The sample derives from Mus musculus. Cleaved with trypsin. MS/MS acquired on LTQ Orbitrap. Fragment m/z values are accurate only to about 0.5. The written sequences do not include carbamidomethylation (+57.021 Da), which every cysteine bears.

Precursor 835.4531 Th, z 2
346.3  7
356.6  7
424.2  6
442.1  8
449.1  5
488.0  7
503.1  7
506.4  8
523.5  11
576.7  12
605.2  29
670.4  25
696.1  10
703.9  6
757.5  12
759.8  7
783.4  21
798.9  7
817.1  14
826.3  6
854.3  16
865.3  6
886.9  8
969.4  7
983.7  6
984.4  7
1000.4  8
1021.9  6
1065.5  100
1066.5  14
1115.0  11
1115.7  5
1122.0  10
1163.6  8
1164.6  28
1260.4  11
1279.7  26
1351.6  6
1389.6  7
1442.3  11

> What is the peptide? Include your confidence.
GVAYDVPNAIFLEQK[Label:13C(6)]
Assignment confidence: firm, 99%

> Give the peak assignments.
488.0 → b5-H2O
506.4 → b5 or y4-NH3
605.2 → b6
670.4 → y5
757.5 → y13 2+
783.4 → y6
826.3 → prec-H2O 2+
854.3 → y7
1000.4 → b10
1065.5 → y9
1066.5 → y9 isotope
1164.6 → y10
1260.4 → b12
1279.7 → y11
1389.6 → b13

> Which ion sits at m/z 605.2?
The identity of the m/z 605.2 peak is b6: the first 6 residues (GVAYDV), charge 1+.

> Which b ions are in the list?
b6, b10, b12 and b13.

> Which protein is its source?
Lanosterol 14-alpha demethylase (Cyp51a1, Q8K0C4), residues 142 to 156.

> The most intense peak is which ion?
That peak, m/z 1065.5, is y9: the last 9 residues (PNAIFLEQK), charge 1+.